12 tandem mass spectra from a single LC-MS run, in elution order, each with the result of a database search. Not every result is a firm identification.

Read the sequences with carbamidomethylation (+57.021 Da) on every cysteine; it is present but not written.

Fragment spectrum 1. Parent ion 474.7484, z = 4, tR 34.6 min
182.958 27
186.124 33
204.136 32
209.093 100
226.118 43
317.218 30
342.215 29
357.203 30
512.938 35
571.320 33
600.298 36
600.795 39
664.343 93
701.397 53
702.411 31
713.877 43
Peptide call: ANGVQVKGEFVTDRYGR
Chance of being right: 60%
Could also be: none found
Peak annotations: 600.30 is y10^2+ | 600.80 is y10^2+ iso1 | 664.34 is y11^2+ | 713.88 is y12^2+

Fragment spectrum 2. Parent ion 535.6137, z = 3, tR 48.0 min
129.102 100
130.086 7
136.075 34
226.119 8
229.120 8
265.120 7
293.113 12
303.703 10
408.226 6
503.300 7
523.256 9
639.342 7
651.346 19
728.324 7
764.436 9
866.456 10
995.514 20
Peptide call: GSKYEYLIKDFNK
Chance of being right: 90%
Could also be: none found
Source protein: ABC transporter substrate-binding protein/permease (IGS65_004085, A0AAX1K5A2) | Protein's organism: Streptococcus mutans | Stretches of unproven order: G1-Y6, F11-K13
Peak annotations: 129.10 is y1-H2O | 130.09 is y1-NH3 | 136.08 is immonium Y | 408.23 is y3 | 523.26 is y4 | 651.35 is y5 | 728.32 is b6 | 764.44 is y6

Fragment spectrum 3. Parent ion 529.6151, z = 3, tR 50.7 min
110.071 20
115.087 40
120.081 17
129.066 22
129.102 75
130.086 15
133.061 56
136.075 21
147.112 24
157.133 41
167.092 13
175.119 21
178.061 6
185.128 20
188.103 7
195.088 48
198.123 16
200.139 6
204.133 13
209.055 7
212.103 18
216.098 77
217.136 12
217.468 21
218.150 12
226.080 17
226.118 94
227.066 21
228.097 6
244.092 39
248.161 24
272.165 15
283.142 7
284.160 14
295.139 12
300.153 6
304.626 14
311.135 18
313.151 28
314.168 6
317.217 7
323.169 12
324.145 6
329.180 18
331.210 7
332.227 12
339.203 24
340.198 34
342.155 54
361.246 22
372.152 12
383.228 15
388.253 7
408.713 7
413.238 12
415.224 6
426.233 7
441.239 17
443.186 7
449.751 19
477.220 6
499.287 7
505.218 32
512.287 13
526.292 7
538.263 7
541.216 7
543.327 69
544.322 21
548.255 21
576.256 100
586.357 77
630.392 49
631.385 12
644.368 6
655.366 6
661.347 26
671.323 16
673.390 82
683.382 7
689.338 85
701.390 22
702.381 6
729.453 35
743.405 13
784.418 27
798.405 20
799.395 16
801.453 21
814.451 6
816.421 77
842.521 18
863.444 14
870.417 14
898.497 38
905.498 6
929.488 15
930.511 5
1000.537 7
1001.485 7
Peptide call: GHFYALPQSPQITK
Chance of being right: 99%
Could also be: none found
Source protein: Aspartate--tRNA ligase 2 (aspS2, Q8DRV9) | Protein's organism: Streptococcus mutans | Stretches of unproven order: G1-H2, P10-Q11
Peak annotations: 110.07 is immonium H | 120.08 is immonium F | 129.10 is y1-H2O | 130.09 is y1-NH3 | 136.08 is immonium Y | 147.11 is y1 | 167.09 is a2 | 195.09 is b2 | 248.16 is y2 | 295.14 is internal-PQS-H2O | 313.15 is internal-PQS | 324.15 is b3-H2O | 339.20 is internal-LPQ | 342.16 is b3 | 361.25 is y3 | 426.23 is internal-LPQS | 441.24 is y8-NH3^2+ | 449.75 is y8^2+ | 505.22 is b4 | 538.26 is internal-PQSPQ | 576.26 is b5 | 586.36 is y5 | 655.37 is y6-H2O | 661.35 is b12-H2O^2+ | 671.32 is b6-H2O | 673.39 is y6 | 689.34 is b6 | 784.42 is y7-NH3 | 801.45 is y7 | 898.50 is y8 | 1001.49 is b9

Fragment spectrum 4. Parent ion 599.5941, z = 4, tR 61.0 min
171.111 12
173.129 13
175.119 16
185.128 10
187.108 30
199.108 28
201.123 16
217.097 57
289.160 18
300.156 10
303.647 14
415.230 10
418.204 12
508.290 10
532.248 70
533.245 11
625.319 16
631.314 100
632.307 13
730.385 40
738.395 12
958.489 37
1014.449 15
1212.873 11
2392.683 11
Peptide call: TPTKPKETILSIKDLVVNENR
Chance of being right: 90%
Could also be: none found
Source protein: Sugar ABC transporter, ATP-binding protein (SMU_1120, Q8DU37) | Protein's organism: Streptococcus mutans | Stretches of unproven order: T1-P2, K4-K13, D14-L15
Peak annotations: 171.11 is a2 | 173.13 is internal-LS-CO | 175.12 is y1 | 199.11 is b2 | 201.12 is internal-LS | 289.16 is y2 | 300.16 is b3 | 418.20 is y3 | 532.25 is y4 | 631.31 is y5 | 730.39 is y6 | 958.49 is y8

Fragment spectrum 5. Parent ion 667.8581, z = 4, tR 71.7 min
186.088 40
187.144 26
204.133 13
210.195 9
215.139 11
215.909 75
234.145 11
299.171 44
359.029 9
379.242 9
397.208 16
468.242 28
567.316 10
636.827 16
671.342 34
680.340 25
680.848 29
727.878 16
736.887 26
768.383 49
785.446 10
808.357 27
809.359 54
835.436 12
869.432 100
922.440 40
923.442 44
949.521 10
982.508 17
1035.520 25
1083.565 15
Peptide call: HKLYKDSEATVSLLTITSNVAYSK
Chance of being right: 99%
Could also be: none found
Source protein: Formate acetyltransferase (pfl, Q59934) | Protein's organism: Streptococcus mutans | Stretches of unproven order: H1-L3, Y4-V11, S18-N19, S23-K24
Peak annotations: 187.14 is internal-LT-CO | 215.14 is internal-LT | 234.15 is y2 | 379.24 is b3 | 397.21 is y3 | 468.24 is y4 | 567.32 is y5 | 636.83 is b11^2+ | 671.34 is b12-H2O^2+ | 680.34 is b12^2+ | 680.85 is b12^2+ iso1 | 727.88 is b13-H2O^2+ | 736.89 is b13^2+ | 768.38 is y7 | 835.44 is b15-NH3^2+ | 869.43 is y8 | 982.51 is y9 | 1083.57 is y10

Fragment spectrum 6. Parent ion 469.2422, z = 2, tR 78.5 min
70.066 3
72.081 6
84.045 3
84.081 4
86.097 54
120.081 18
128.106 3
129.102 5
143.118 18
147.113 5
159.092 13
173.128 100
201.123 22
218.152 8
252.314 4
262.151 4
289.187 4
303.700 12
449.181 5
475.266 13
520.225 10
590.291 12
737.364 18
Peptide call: SLFDWAAK
Chance of being right: 99%
Could also be: none found
Source protein: NAD(P)H-dependent oxidoreductase (IGS65_000725, A0AAX1K3V7) | Protein's organism: Streptococcus mutans | Stretches of unproven order: S1-L2
Peak annotations: 84.08 is immonium K-NH3 | 86.10 is immonium L/I | 120.08 is immonium F | 129.10 is y1-H2O | 147.11 is y1 | 159.09 is immonium W | 173.13 is a2 | 201.12 is b2 | 218.15 is y2 | 289.19 is y3 | 449.18 is internal-FDW | 475.27 is y4 | 590.29 is y5 | 737.36 is y6

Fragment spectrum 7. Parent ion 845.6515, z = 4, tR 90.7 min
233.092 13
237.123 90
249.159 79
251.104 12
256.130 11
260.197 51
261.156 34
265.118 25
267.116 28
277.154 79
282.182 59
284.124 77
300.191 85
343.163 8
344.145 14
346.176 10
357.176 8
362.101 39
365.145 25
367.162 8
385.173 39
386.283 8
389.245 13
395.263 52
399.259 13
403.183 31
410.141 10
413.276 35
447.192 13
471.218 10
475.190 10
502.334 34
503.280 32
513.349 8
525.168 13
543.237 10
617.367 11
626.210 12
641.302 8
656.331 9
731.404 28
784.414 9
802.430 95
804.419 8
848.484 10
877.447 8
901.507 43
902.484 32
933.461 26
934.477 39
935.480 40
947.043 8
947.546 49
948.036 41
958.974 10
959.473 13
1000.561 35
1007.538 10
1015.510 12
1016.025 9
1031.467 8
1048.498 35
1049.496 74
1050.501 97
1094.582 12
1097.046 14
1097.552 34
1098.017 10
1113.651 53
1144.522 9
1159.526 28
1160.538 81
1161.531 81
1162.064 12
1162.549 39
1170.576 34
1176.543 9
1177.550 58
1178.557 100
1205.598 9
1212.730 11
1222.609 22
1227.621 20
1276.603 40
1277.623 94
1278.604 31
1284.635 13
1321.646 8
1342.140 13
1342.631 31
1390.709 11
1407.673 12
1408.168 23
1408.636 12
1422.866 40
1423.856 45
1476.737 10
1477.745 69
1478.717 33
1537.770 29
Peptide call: DSVTYMDDIFYLNHKAEDQSYINDLKNK
Chance of being right: 90%
Could also be: none found
Source protein: Signal peptidase I (lepB, Q8DTX9) | Protein's organism: Streptococcus mutans | Stretches of unproven order: D1-T4, D8-I9, N13-K15, A16-Q19, Y21-I22, N27-K28
Peak annotations: 261.16 is y2 | 284.12 is b3-H2O | 385.17 is b4-H2O | 389.25 is y3 | 403.18 is b4 | 502.33 is y4 | 617.37 is y5 | 731.40 is y6 | 958.97 is y16^2+ | 959.47 is y16^2+ iso1 | 1007.54 is y8 | 1015.51 is y17^2+ | 1094.58 is y9 | 1097.05 is y18^2+ | 1097.55 is y18^2+ iso1 | 1162.06 is y19-NH3^2+ | 1170.58 is y19^2+ | 1205.60 is y10-NH3 | 1284.64 is y21^2+ | 1342.14 is y22^2+ | 1342.63 is y22^2+ iso1 | 1407.67 is y23^2+ | 1408.17 is y23^2+ iso1 | 1537.77 is y13
Another precursor seems to contribute: YLYSNPTASNPLVLVVPKDSDIK [z=3] - 260.20 is y2 | 277.15 is b2 | 802.43 is y7 | 1000.56 is y9 | 1113.65 is y10 | 1321.65 is b12

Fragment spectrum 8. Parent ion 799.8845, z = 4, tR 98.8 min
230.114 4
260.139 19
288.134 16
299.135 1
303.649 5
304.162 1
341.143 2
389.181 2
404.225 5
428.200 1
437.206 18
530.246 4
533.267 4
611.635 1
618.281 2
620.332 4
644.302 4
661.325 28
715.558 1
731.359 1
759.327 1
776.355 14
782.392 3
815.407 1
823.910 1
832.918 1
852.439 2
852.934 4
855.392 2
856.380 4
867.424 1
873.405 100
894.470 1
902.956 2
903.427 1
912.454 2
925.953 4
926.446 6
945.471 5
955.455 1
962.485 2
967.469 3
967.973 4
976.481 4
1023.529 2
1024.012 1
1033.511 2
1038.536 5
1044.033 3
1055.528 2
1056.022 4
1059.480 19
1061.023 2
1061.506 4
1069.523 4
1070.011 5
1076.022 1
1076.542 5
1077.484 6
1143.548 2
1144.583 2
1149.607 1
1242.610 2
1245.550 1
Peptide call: TWTQSTEKDFRPLLM(ox)TWWPDQETQR
Chance of being right: 99%
Could also be: none found
Source protein: Glucosyltransferase-SI (gtfC, P13470) | Protein's organism: Streptococcus mutans | Stretches of unproven order: T1-W2, Q4-D9, F10-L14, T23-R25
Peak annotations: 230.11 is internal-TQ | 260.14 is a2 | 288.13 is b2 | 341.14 is internal-PDQ | 389.18 is b3 | 404.23 is y3 | 428.20 is y7-H2O^2+ | 437.21 is y7^2+ | 530.25 is y8^2+ | 533.27 is y4 | 644.30 is y5-NH3 | 661.33 is y5 | 759.33 is y6-NH3 | 776.36 is y6 | 852.44 is b14^2+ | 852.93 is b14^2+ iso1 | 855.39 is y7-H2O | 856.38 is y7-NH3 | 873.41 is y7 | 925.95 is b15^2+ | 967.47 is b16-H2O^2+ | 967.97 is b16-NH3^2+ | 976.48 is b16^2+ | 1059.48 is y8 | 1069.52 is b17^2+ | 1077.48 is b9

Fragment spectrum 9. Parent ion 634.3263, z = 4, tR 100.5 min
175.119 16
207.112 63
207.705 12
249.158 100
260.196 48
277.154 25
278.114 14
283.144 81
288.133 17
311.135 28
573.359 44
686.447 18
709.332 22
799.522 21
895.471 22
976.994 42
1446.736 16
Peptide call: ASFYIYNTKEDCDKLIEAILK
Chance of being right: 90%
Could also be: none found
Source protein: Cysteine desulfurase (IGS65_006575, A0AAX1K0X7) | Protein's organism: Streptococcus mutans | Stretches of unproven order: A1-I5, N7-K9, E10-K14, E17-I19, L20-K21
Peak annotations: 260.20 is y2 | 288.13 is b3-H2O | 573.36 is y5 | 686.45 is y6 | 799.52 is y7 | 895.47 is y15^2+ | 976.99 is y16^2+ | 1446.74 is y12

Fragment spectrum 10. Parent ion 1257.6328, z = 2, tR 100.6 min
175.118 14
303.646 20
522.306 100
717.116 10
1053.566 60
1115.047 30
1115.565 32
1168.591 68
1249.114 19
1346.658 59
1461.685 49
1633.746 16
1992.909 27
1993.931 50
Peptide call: LGDRVQLVGDDFFVTNTDYLAR
Chance of being right: 90%
Could also be: none found
Source protein: Enolase (eno, Q8DTS9) | Protein's organism: Streptococcus mutans | Stretches of unproven order: L1-D3, R4-V8, G9-D10, F12-D18, Y19-A21
Peak annotations: 175.12 is y1 | 522.31 is y4 | 1053.57 is b10 | 1115.05 is y19^2+ | 1168.59 is b11 | 1249.11 is prec-NH3^2+ | 1346.66 is y11 | 1461.69 is y12 | 1633.75 is y14

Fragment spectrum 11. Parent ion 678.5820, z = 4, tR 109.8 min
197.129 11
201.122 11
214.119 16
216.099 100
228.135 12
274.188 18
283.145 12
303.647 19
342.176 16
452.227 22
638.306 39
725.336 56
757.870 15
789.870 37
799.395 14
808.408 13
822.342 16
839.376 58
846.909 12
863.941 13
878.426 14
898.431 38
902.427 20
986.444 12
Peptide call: KGLDIDKIMMHLSDQFNSWNYR
Chance of being right: 90%
Could also be: none found
Source protein: YrdC-like domain-containing protein (SMU_1377c, Q8DTG7) | Protein's organism: Streptococcus mutans | Stretches of unproven order: K1-D14, N20-R22
Peak annotations: 452.23 is y3 | 638.31 is y4 | 725.34 is y5 | 799.40 is b14^2+ | 822.34 is y6-NH3 | 839.38 is y6 | 986.44 is y7

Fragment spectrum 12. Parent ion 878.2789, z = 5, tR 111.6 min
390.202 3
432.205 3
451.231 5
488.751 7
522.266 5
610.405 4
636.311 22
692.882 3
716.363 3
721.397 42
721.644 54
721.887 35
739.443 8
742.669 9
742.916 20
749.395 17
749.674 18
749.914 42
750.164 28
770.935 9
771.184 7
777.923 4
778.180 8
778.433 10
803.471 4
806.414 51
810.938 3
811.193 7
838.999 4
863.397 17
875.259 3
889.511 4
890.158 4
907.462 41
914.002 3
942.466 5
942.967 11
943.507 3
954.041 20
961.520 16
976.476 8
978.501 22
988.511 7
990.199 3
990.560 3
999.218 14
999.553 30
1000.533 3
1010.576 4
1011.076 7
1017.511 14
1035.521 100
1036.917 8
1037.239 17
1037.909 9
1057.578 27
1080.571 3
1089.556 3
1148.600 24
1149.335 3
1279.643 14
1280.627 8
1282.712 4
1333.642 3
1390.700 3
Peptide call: VRQIIEFGNPKPLLATEIPEREHVDLIMLGATGLNAFER
Chance of being right: 99%
Could also be: none found
Source protein: Universal stress protein (IGS65_009305, A0AAX1K329) | Protein's organism: Streptococcus mutans | Stretches of unproven order: V1-I5, F7-N9, P10-K11, P12-L14, P19-H23, V24-D25, F37-R39
Peak annotations: 390.20 is internal-IEF | 451.23 is y3 | 522.27 is y4 | 610.41 is b5 | 636.31 is y5 | 739.44 is b6 | 749.40 is y6 | 803.47 is b14^2+ | 806.41 is y7 | 839.00 is b15^2+ | 889.51 is b16^2+ | 890.16 is b23^3+ | 907.46 is y8 | 954.04 is b17^2+ | 961.52 is b25^3+ | 978.50 is y9 | 999.22 is b26^3+ | 999.55 is b26^3+ iso1 | 1010.58 is b18^2+ | 1011.08 is b18^2+ iso1 | 1017.51 is y10-H2O | 1035.52 is y10 | 1036.92 is b27^3+ | 1057.58 is b9 | 1148.60 is y11 | 1279.64 is y12 | 1282.71 is b11

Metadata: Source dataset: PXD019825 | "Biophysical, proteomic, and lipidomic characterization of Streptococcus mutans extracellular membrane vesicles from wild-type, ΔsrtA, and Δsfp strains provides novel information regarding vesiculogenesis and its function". Sample species: Streptococcus mutans serotype C. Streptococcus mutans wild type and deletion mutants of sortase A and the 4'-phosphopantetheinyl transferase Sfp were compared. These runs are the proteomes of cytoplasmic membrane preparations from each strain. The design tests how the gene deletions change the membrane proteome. Recorded for this sample: material: cytoplasmic membrane; medium: Terleckyj defined medium; genotype: sfp deletion. Digestion: trypsin. MS/MS acquired on Q Exactive HF.